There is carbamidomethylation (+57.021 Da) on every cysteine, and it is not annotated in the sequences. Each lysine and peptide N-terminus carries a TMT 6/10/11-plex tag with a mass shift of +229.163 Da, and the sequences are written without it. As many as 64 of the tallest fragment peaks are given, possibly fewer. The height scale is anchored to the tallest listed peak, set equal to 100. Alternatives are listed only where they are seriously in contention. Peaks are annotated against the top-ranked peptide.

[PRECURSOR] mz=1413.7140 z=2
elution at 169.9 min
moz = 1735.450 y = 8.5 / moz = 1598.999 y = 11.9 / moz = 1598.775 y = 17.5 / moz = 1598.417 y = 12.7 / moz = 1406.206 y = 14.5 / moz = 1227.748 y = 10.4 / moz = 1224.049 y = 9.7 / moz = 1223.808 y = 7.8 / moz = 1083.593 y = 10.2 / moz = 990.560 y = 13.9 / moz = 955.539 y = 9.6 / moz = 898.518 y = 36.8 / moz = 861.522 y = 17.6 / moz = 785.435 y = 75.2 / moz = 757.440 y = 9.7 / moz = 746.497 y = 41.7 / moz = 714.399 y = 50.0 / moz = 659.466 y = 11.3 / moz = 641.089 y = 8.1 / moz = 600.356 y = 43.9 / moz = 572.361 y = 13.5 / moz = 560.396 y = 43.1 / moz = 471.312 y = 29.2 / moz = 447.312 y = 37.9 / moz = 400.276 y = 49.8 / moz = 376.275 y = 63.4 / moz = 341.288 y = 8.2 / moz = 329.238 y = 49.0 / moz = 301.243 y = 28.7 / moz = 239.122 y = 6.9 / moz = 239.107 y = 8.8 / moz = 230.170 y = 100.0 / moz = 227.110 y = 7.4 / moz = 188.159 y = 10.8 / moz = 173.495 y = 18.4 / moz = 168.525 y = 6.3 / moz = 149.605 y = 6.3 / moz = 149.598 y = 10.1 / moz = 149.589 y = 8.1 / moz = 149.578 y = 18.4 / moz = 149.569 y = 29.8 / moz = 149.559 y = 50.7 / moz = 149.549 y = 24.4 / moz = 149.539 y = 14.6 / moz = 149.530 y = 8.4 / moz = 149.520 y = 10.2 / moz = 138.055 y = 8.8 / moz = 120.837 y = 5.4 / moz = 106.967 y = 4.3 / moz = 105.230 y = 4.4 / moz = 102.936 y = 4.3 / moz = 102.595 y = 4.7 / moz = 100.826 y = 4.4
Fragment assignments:
230.170	tag ion
785.435	b(6)
376.275	y(1)
714.399	b(5)
400.276	b(2)
329.238	b(1)
600.356	b(4)
560.396	y(3)
746.497	y(5)
447.312	y(2)
898.518	b(7)
471.312	b(3)
301.243	a(1)
861.522	y(6)
990.560	y(7)
572.361	a(4)
659.466	y(4)
1083.593	b(9)
757.440	a(6)
955.539	b(8)
Suggested sequence: VAAENAIGQSDYCEVEDSVLAK
Est. probability: 99%
Not ruled out: nothing close
Chemical formula: C115[13C]8H198N28[15N]2O43S
Monoisotopic mass: 2825.4159 Da
Precursor mass error: -0.9 ppm
Share of listed intensity explained: 66%
Bond coverage: 16 of 21
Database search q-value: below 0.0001

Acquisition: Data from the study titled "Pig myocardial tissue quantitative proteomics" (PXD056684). Derived from Sus scrofa domesticus. Conditions of this sample: strain: Large White; material: myocardial tissue. The proteins were cleaved with trypsin. MS instrument: Orbitrap Fusion | fragmentation: HCD.